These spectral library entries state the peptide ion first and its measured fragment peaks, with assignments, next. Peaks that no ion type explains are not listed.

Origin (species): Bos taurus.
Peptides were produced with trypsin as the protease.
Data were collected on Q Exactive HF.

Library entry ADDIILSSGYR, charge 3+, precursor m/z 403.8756
86.097	999	imm. L/I
136.076	54	imm. Y
159.076	86	a2
175.119	145	y1
187.071	58	b2
285.135	45	y5++
302.099	124	b3
415.185	69	b4
482.237	127	y4
569.266	190	y5
Est. probability: 0.99